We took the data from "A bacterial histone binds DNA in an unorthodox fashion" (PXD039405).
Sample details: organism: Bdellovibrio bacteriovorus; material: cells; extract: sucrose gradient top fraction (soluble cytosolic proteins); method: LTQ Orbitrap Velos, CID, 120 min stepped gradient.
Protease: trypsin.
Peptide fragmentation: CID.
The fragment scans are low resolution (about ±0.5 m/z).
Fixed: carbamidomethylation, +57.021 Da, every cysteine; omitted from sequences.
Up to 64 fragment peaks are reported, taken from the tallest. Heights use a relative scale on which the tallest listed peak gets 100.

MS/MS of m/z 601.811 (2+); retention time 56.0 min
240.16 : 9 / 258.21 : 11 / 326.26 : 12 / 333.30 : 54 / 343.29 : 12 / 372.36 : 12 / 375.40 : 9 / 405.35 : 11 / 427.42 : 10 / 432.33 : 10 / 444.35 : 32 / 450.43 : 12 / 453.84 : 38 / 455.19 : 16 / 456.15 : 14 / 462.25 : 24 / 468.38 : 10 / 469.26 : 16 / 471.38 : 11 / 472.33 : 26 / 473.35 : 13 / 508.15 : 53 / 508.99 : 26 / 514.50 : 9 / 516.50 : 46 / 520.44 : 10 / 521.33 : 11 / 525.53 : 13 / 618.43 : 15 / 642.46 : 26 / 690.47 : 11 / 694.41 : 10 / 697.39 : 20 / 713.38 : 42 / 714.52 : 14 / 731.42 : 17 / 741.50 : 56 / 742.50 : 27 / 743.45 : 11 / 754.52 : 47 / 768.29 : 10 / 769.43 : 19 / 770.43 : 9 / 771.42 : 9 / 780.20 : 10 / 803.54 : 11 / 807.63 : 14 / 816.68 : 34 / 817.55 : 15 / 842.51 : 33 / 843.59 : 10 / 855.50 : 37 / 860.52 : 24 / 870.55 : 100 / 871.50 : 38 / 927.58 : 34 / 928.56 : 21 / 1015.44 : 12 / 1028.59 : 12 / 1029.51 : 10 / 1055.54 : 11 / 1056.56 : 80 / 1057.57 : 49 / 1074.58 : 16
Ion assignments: 333.30 y3 +GEK; 462.25 y4 +E; 618.43 y6 +GV; 731.42 y7 +L; 860.52 y8 +E; 343.29 b2 +WR; 472.33 b3 +E; 642.46 b5 +LG; 741.50 b6 +V; 870.55 b7 +E; 927.58 b8 +G; 1056.56 b9 +E; 258.21 y2-H2O; 326.26 b2-NH3; 444.35 a3; 1028.59 a9; 742.50 b6 iso1; 871.50 b7 iso1; 928.56 b8 iso1; 1057.57 b9 iso1
Rank 1: WRELGVEGEK (prob. 99%)
Chemical formula: C53H83N15O17
Theoretical neutral mass: 1201.6091 Da
Explained intensity: 46%
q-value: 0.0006
Order taken from the database: W1-R2